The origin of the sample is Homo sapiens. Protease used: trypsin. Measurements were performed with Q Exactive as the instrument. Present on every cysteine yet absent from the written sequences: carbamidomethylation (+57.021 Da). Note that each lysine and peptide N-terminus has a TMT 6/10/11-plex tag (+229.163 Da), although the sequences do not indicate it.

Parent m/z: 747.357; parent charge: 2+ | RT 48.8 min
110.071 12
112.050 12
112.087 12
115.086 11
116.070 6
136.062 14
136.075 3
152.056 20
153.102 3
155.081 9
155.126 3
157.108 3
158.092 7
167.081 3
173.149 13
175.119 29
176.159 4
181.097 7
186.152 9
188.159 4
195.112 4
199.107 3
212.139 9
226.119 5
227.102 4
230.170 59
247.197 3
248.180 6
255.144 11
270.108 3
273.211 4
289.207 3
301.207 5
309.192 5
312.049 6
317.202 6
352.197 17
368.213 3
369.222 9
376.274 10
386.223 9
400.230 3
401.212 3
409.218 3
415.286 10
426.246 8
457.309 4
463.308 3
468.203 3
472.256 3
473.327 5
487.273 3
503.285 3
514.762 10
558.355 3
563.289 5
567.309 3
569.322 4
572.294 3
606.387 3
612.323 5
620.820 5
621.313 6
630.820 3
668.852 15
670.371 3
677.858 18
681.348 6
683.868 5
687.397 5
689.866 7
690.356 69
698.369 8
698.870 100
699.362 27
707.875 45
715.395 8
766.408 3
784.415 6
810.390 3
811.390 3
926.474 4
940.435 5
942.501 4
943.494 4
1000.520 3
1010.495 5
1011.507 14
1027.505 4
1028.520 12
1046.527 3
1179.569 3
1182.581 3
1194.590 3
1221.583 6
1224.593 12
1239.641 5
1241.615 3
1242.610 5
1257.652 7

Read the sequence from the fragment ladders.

Precursor (2+) at m/z 747.357: neutral mass 1492.699 Da.

Start at 19.018 (water plus a proton) and follow the y series from the C-terminus:
y1 175.119: +156.101 = R
y3 369.222: +194.103 = a mass that would fit P + P
y4 426.246: +57.024 = G
y5 612.323: +186.077 = W
Final y -> MH+: 881.38 = a stretch of undetermined residues

b ladder as read from the N-terminus, with a proton (1.007) as the base:
b1 301.207: +300.200 = A with the terminal +229.16
b2 457.309: +156.102 = R
b4 715.395: +258.086 = a mass that would fit E + E

Between the cleavages of b 715.395 and y 612.323, by the precursor mass: 167.00 = S(+79.97)

These steps get as far as AR{258.086}S(+79.97)WG{194.103}R, leaving the gaps open.

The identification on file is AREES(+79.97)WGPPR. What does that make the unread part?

258.086 Da is EE, whose residues add up to 258.085.
194.103 Da is PP, whose residues add up to 194.106.
Total: 1492.703 Da calculated, 1492.699 Da from the precursor.

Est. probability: 99%
Assignments: imm R-NH3 (112.087), y1-H2O (157.108), y1-NH3 (158.092), y1 (175.119), intact tag (230.170), y2-NH3 (255.144), a1 (273.211), b1 (301.207), y3-NH3 (352.197), y3 (369.222), y4-NH3 (409.218), y4 (426.246), b2 (457.309), a3 (558.355), b3-NH3 (569.322), y5 (612.323), y6-H3PO4 (681.348), a4 (687.397), prec-H3PO4 2+ (698.369), b4 (715.395), b5-H3PO4 (784.415), y7-H3PO4 (810.390)